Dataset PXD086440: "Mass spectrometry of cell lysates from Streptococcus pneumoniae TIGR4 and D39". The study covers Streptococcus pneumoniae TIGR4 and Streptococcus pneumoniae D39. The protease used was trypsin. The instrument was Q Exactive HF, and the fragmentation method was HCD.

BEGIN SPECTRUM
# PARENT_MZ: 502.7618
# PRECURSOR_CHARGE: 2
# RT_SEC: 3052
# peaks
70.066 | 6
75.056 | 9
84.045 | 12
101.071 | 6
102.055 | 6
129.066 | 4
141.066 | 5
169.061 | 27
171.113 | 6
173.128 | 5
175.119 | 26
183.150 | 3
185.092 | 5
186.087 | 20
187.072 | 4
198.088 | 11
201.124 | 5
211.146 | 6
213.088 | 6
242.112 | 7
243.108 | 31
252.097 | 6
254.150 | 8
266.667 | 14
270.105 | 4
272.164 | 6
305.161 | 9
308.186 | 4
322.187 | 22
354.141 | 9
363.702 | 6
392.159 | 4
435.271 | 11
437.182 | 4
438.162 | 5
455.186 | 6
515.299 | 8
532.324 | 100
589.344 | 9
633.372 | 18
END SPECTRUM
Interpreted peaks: y4 532.324 | GGQ internal 243.108 | b2-H2O 169.061 | y1 175.119 | y2 322.187 | GQ internal 186.087 | y5 633.372 | y4^2+ 266.667 | E-H2O immonium 84.045 | y3 435.271 | y2-NH3 305.161 | b4-H2O 354.141 | y4-NH3 515.299 | P immonium 70.066 | a1 102.055 | b5-H2O 455.186 | Q immonium 101.071 | PL internal 211.146 | y5-H2O^2+ 308.186 | b2 187.072 | PL-CO internal 183.150
Match: EGGQTPLFR (near certain)
Modifications: none
Formula: C44H69N13O14
Calculated mass: 1003.5087 Da
Bonds covered: 6 of 8
From protein: Large ribosomal subunit protein uL15 (rplO, Q04ML7)
Protein's organism: Streptococcus pneumoniae
Precursor neutral mass: 1003.509 Da
Termini: one end was not made by the enzyme
Residues the ladder does not order: E1-G2, G3-Q4